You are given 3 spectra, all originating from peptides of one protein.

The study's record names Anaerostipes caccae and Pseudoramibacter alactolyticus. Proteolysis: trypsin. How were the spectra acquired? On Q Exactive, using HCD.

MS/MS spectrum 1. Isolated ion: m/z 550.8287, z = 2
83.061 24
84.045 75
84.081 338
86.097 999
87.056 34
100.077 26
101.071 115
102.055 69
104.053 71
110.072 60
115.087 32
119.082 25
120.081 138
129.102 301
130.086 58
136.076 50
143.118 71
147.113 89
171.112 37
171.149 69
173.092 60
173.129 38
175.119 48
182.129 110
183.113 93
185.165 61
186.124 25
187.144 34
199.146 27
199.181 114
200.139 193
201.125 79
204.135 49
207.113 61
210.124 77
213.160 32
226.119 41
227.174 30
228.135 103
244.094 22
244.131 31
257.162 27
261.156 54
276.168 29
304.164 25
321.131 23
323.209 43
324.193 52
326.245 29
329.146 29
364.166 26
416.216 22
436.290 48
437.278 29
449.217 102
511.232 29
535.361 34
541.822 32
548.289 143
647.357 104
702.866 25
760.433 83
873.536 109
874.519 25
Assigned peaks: y1 = 147.11, y2 = 261.16, y4 = 449.22, y5 = 548.29, y6 = 647.36, y7 = 760.43, y8 = 873.54, b2 = 228.14, y1-H2O = 129.10, y1-NH3 = 130.09, y2-NH3 = 244.13, b2-H2O = 210.12, b3-H2O = 323.21, b3-NH3 = 324.19, b4-H2O = 436.29, b4-NH3 = 437.28, b5-H2O = 535.36, a1 = 101.07, a2 = 200.14, p-H2O(2+) = 541.82, internal VV-CO = 171.15, internal VI-CO = 185.17, internal VV = 199.15, internal IL-CO = 199.18, internal VI = 213.16, internal IL = 227.17, internal VIL = 326.25, imm. Q-NH3 = 84.05, imm. K-NH3 = 84.08, imm. L/I = 86.10, imm. N = 87.06, imm. M = 104.05
Proposed sequence: QVILVVGMNK [0.99]

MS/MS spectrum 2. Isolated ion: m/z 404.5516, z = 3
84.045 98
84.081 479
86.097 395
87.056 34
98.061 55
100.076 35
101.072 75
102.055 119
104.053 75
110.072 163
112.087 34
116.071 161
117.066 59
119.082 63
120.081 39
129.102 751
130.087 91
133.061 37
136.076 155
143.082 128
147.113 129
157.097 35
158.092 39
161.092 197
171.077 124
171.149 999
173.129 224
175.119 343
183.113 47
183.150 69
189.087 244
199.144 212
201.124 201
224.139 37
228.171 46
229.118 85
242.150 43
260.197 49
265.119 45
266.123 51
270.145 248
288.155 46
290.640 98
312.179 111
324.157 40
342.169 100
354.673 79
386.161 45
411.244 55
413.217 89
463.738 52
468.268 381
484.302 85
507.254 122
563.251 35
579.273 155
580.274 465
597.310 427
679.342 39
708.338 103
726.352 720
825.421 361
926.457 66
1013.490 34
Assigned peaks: y1 = 175.12, y2 = 312.18, y3 = 411.24, y4 = 468.27, y5 = 597.31, y6 = 726.35, y7 = 825.42, y7(2+) = 413.22, y8(2+) = 463.74, y9(2+) = 507.25, b2 = 199.14, y1-NH3 = 158.09, y6-H2O = 708.34, y6-H2O(2+) = 354.67, a2 = 171.15, internal GV-CO = 129.10, internal GV = 157.10, internal ST-CO = 161.09, internal ST-H2O = 171.08, internal TV-CO = 173.13, internal TV-H2O = 183.11, internal ST = 189.09, internal TV = 201.12, internal VE = 229.12, internal VST-H2O = 270.15, internal VST = 288.16, imm. E-H2O = 84.05, imm. E = 102.06, imm. H = 110.07, imm. R-NH3 = 112.09
Proposed sequence: VVSTVEEGVHR [0.99]

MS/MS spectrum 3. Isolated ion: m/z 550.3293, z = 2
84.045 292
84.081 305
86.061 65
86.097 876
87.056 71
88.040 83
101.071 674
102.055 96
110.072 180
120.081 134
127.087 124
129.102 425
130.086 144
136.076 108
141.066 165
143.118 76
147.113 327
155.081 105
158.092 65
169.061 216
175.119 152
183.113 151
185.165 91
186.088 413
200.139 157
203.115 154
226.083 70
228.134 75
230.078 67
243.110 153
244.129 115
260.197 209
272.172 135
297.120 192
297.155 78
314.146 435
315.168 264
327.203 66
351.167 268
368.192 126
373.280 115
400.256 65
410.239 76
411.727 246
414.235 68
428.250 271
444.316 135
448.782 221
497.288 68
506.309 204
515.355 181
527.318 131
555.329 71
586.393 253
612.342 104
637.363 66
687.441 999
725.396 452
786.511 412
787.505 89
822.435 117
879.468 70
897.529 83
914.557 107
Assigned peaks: y1 = 147.11, y2 = 260.20, y3 = 373.28, y4 = 444.32, y5 = 515.36, y6 = 586.39, y7 = 687.44, y8 = 786.51, b2 = 186.09, b3 = 314.15, y1-H2O = 129.10, y1-NH3 = 130.09, y9-H2O(2+) = 448.78, b2-NH3 = 169.06, b3-NH3 = 297.12, a2 = 158.09, internal QV-CO = 200.14, internal QV = 228.13, internal NQ = 243.11, internal TAA = 244.13, internal TAAA = 315.17, internal AAAI = 327.20, imm. Q-NH3 = 84.05, imm. K-NH3 = 84.08, imm. L/I = 86.10, imm. N = 87.06, imm. Q = 101.07
Proposed sequence: ANQVTAAAIIK [0.99]

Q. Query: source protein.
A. LUD domain-containing protein (ANACAC_01361, B0MCR9, Anaerostipes caccae).

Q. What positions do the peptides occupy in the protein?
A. ANQVTAAAIIK (6-16), QVILVVGMNK (130-139), VVSTVEEGVHR (140-150).

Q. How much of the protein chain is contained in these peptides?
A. They account for 32 of the protein's 211 residues (15%).